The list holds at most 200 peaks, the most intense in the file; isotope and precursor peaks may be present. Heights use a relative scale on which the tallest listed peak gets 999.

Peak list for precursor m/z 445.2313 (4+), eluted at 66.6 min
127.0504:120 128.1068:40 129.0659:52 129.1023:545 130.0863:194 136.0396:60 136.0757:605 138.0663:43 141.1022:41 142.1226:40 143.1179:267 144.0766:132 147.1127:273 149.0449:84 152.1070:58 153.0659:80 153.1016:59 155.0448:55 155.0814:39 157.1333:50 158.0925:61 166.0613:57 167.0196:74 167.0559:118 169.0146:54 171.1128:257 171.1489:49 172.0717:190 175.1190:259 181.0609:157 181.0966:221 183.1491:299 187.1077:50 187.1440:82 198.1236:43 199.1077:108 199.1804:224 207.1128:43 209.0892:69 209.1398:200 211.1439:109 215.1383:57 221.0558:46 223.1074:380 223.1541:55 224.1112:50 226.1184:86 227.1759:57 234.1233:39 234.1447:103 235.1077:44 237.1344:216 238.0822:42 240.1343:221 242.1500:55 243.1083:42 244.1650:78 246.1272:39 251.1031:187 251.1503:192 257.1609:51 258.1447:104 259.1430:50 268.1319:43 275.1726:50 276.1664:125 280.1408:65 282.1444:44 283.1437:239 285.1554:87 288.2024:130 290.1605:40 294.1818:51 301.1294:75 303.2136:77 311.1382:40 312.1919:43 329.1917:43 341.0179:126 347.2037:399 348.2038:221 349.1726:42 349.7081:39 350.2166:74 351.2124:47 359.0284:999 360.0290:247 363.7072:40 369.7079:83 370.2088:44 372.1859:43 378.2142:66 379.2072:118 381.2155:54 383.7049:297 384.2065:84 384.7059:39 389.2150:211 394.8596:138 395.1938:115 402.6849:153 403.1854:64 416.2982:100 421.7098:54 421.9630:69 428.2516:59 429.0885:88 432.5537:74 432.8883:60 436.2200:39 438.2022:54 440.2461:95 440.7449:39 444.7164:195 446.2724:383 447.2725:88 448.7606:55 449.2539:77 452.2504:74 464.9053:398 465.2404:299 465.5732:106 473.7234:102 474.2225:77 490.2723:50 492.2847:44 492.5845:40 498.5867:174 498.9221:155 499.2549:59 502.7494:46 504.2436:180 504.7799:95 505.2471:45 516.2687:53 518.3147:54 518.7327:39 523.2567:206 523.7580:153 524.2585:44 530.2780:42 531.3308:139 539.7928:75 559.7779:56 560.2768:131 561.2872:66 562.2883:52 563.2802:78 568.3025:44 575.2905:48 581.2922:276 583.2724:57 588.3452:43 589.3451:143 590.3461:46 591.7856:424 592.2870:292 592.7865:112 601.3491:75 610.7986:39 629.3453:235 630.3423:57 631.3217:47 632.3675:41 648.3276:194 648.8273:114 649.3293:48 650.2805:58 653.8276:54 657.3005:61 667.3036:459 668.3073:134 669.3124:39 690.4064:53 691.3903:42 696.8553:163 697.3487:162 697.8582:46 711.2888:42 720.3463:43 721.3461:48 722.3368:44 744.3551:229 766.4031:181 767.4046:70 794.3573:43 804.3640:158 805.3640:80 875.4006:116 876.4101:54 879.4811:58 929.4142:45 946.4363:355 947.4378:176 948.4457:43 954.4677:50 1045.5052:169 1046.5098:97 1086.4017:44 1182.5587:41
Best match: NGLTPLHVAAHYDNQK [99%]
Molecular formula: C78H120N24O24
Calculated mass: 1776.8907 Da
Explained intensity: 42%
Bonds covered: 14 of 15
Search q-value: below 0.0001
Protein: Ankyrin-2 (Ank2, Q8C8R3)
Species: Mus musculus
Precursor neutral mass: 1776.896 Da
Labelled peaks:
  129.1023 y1-H2O
  130.0863 y1-NH3
  136.0757 immonium Y
  144.0766 a2
  147.1127 y1
  155.0448 b2-NH3
  172.0717 b2
  242.1500 internal VAA
  257.1609 a3
  258.1447 y2-NH3
  268.1319 b3-NH3
  275.1726 y2
  280.1408 internal AAH
  285.1554 b3
  294.1818 internal LTP-H2O
  312.1919 internal LTP
  348.2038 internal PLH
  349.1726 y9+++
  350.2166 internal LHV
  372.1859 y3-NH3
  379.2072 internal HVAA
  389.2150 y3
  394.8596 y10+++
  395.1938 y10+++ iso1
  402.6849 y6++
  403.1854 y6++ iso1
  432.5537 y11+++
  432.8883 y11+++ iso1
  438.2022 y7++
  447.2725 internal PLHV
  449.2539 internal TPLH
  464.9053 y12+++
  465.2404 y12+++ iso1
  465.5732 y12+++ iso2
  473.7234 y8++
  474.2225 y8++ iso1
  498.5867 y13+++
  498.9221 y13+++ iso1
  499.2549 y13+++ iso2
  504.2436 y4
  505.2471 y4 iso1
  523.2567 y9++
  523.7580 y9++ iso1
  524.2585 y9++ iso2
  583.2724 y10-NH3++
  589.3451 internal PLHVAA
  590.3461 internal PLHVAA iso1
  591.7856 y10++
  592.2870 y10++ iso1
  592.7865 y10++ iso2
  648.3276 y11++
  648.8273 y11++ iso1
  649.3293 y11++ iso2
  650.2805 y5-NH3
  667.3036 y5
  668.3073 y5 iso1
  669.3124 y5 iso2
  696.8553 y12++
  804.3640 y6
  805.3640 y6 iso1
  875.4006 y7
  876.4101 y7 iso1
  929.4142 y8-NH3
  946.4363 y8
  947.4378 y8 iso1
  948.4457 y8 iso2
  1045.5052 y9
  1046.5098 y9 iso1
  1182.5587 y10

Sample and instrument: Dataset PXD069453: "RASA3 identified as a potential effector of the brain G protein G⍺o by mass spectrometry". This one is from Mus musculus. Sample conditions: material: whole brain lysate immunoprecipitate; treatment: control IgG IP; extract: gel plug in-gel tryptic digest. Protein digestion was performed with trypsin. Tandem mass spectra were obtained on Q Exactive Plus.